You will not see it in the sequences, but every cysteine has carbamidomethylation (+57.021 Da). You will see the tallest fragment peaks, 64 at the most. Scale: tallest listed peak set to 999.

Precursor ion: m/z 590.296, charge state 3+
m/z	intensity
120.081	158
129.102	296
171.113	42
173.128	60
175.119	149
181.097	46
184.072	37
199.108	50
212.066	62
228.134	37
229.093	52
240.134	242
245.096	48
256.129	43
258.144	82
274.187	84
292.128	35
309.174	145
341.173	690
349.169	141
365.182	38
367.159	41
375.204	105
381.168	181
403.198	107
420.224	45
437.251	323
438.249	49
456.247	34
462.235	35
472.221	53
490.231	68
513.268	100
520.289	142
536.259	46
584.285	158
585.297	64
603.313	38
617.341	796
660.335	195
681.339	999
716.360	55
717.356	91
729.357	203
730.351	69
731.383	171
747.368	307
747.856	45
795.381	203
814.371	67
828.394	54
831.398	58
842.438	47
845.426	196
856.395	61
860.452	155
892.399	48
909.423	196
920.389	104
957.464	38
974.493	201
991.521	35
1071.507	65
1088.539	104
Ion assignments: 681.34 (y5); 617.34 (y5-CH4SO); 341.17 (y5^2); 437.25 (y3); 747.37 (b7); 240.13 (b2-H2O); 795.38 (y6); 729.36 (b7-H2O); 974.49 (b9); 845.43 (y7-CH4SO); 909.42 (y7); 660.34 (b6); 731.38 (y6-CH4SO); 120.08 (F immonium); 584.29 (y4); 860.45 (b8); 175.12 (y1); 309.17 (y5-CH4SO^2); 520.29 (y4-CH4SO); 403.20 (int(PTGF)); 1088.54 (b10); 513.27 (b5); 274.19 (y2); 258.14 (b2); 490.23 (int(PTGFS)); 1071.51 (b10-NH3); 229.09 (int(NN)); 199.11 (int(PT)); 892.40 (y7-NH3); 245.10 (int(PM[Oxidation])); 842.44 (b8-H2O); 181.10 (int(PT-H2O)); 536.26 (b10-NH3^2); 747.86 (y13-NH3^2); 420.22 (y3-NH3); 256.13 (int(PTG)); 171.11 (int(PT-CO)); 365.18 (b7-H2O^2); 603.31 (int(PTGFSL)); 957.46 (b9-NH3); 228.13 (int(LN)); 462.24 (int(FSLN)); 292.13 (int(GFS)); 456.25 (b4)
Matches: {"KEPTGFSLNNPM[Oxidation]YVR": "99%"}
Formula: C78H121N21O24S
Intensity explained: 81%
From protein: Stabilizer of axonemal microtubules 4 (SAXO4, Q7Z5V6)
Position in protein: 316-330
Residues the ladder does not order: K1-E2, P3-T4

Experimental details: Sample: Homo sapiens. The proteins were cleaved with trypsin. Fragmentation was done with HCD.